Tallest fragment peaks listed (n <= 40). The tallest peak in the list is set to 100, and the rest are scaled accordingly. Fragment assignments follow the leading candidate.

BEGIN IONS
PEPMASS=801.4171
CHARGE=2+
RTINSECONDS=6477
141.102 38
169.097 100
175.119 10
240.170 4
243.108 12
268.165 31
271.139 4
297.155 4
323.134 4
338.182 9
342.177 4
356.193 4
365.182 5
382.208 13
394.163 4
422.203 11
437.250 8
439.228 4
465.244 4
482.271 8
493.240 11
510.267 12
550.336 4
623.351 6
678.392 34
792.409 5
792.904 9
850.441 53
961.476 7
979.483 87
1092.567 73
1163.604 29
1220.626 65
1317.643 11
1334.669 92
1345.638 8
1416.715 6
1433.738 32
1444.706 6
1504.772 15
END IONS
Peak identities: 175.119 -> y1, 338.182 -> y2, 437.250 -> y3, 550.336 -> y4, 678.392 -> y5, 850.441 -> y7, 979.483 -> y8, 1092.567 -> y9, 1163.604 -> y10, 1220.626 -> y11, 1334.669 -> y12, 1433.738 -> y13, 1504.772 -> y14, 169.097 -> b2, 268.165 -> b3, 382.208 -> b4, 439.228 -> b5, 510.267 -> b6, 623.351 -> b7, 961.476 -> y8-H2O, 1317.643 -> y12-NH3, 1416.715 -> y13-NH3, 365.182 -> b4-NH3, 422.203 -> b5-NH3, 493.240 -> b6-NH3, 141.102 -> a2, 240.170 -> a3, 482.271 -> a6, 792.409 -> parent-H2O²⁺, 792.904 -> parent-NH3²⁺, 243.108 -> internal NGA, 271.139 -> internal VNG, 342.177 -> internal AVNG, 356.193 -> internal NGAI
Likeliest peptide: PAVNGAIEGDQIVYR
Estimated confidence: 0.99
Competing matches: none in contention
PTMs: none
Formula: C70H112N20O23
Mass error: -0.8 ppm
Explained intensity: 96%
Bonds covered: 13 of 14
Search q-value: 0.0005
Stretches of unproven order: G9-D10

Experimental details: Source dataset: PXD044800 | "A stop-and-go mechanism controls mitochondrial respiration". organism=Saccharomyces cerevisiae. The sample: material: mitochondria. For digestion, trypsin was used. Acquisition was done on Orbitrap Exploris 480.